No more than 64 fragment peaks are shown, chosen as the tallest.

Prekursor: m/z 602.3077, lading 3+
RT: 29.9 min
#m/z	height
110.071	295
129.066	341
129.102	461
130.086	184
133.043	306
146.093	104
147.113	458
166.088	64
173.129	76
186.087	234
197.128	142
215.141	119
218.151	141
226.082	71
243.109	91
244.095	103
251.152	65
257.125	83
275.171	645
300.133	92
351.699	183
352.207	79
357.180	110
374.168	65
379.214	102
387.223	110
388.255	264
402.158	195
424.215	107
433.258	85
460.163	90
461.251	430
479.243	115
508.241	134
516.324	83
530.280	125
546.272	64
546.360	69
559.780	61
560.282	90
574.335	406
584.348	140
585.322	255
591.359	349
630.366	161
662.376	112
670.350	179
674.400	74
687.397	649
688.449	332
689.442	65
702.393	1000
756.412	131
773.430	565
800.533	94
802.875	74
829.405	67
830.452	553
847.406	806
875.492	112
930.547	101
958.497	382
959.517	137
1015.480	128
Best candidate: (pyro)-EIVHIQAGQC(cam)GNQIGAK, 35%; or (pyro)-EIVHLQAGQC(cam)GNQIGAK, 35%
Mass alone cannot separate the I and L versions.
Precursor neutral mass: 1803.901 Da
Labelled peaks, assuming the first: 110.071 imm(H); 129.066 int AG; 129.102 y1-H2O+; 130.086 y1-NH3+; 133.043 imm(C(cam)); 147.113 y1+; 186.087 int GQ; 197.128 a2+; 218.151 y2+; 243.109 int NQ; 251.152 int HI; 257.125 int QAG; 275.171 y3+; 300.133 int GNQ; 351.699 b6++; 387.223 b7++; 388.255 y4+; 424.215 y8++; 433.258 a4+; 460.163 int QC(cam)GN; 461.251 b4+; 508.241 y10-NH3++; 559.780 b10++; 574.335 b5+; 630.366 y6+; 670.350 y7-NH3+; 674.400 a6+; 702.393 b6+; 756.412 b7-NH3+; 773.430 b7+; 830.452 b8+; 847.406 y8+; 958.497 b9+

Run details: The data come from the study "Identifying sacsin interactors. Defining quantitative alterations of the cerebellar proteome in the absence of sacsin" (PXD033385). The study covers Homo sapiens and Mus musculus. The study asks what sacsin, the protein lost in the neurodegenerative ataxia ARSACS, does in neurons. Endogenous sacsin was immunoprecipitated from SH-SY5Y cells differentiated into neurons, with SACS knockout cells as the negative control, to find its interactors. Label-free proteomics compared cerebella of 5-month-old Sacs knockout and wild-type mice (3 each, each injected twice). Proteins were subjected to digestion with trypsin. These are HCD spectra.